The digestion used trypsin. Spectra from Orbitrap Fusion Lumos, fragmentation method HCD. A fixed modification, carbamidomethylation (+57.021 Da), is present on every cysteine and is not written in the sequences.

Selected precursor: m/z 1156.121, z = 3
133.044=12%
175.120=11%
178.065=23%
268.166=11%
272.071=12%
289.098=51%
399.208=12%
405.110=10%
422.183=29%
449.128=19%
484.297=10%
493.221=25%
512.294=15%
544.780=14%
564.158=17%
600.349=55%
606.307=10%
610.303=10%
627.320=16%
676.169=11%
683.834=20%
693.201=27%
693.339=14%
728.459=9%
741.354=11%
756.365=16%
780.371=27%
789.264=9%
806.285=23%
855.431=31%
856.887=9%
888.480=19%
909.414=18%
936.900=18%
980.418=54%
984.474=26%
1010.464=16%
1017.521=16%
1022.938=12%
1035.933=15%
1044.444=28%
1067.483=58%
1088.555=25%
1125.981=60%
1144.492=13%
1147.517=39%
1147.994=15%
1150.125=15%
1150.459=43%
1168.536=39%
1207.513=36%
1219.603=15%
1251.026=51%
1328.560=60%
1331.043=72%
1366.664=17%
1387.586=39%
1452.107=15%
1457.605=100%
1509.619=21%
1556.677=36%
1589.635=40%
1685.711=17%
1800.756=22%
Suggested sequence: CQCDELCSYYQSCCADFMAECKPQVTR, probability 0.99
PTMs: only the fixed ones | Formula: C139H212N40O50S7 | Calculated mass: 3465.3321 Da | Intensity explained: 56% | Cleavages seen: 20 of 26 | Measured neutral mass: 3465.341 Da | Stretches of unproven order: C1-Q2, C14-A15, C21-K22, P23-T26
Peak annotations:
* 133.044 = a1
* 175.120 = y1
* 272.071 = b2-NH3
* 289.098 = b2
* 405.110 = internal-CDE
* 449.128 = b3
* 544.780 = y9^2
* 564.158 = b4
* 600.349 = y5
* 610.303 = y10^2
* 676.169 = b5-NH3
* 683.834 = y11^2
* 693.201 = b5
* 741.354 = y12^2
* 789.264 = b6-NH3
* 806.285 = b6
* 856.887 = y14^2
* 888.480 = y7
* 936.900 = y15^2
* 980.418 = y16^2
* 1017.521 = y8
* 1035.933 = y17-NH3^2
* 1044.444 = y17^2
* 1088.555 = y9
* 1125.981 = y18^2
* 1150.125 = parent-H2O^3
* 1150.459 = parent-H2O^3 isotope
* 1207.513 = y19^2
* 1219.603 = y10
* 1251.026 = y20^2
* 1331.043 = y21^2
* 1366.664 = y11
* 1387.586 = y22^2
* 1452.107 = y23^2
* 1509.619 = y24^2
* 1589.635 = y25^2
Further peaks fit a co-eluting peptide: GPIMLDEVECTGTESSLASCR, charge 2, m/z 1156.52; its peaks: b3 268.166, b4 399.208, y3 422.183, y4 493.221, b5 512.294, y5 606.307, b6 627.320, y6 693.339, b7 756.365, y7 780.371, b8 855.431, y8 909.414, b9 984.474, y9 1010.464, y10 1067.483, y11 1168.536, y12 1328.560, y13 1457.605, y14 1556.677, y15 1685.711, y16 1800.756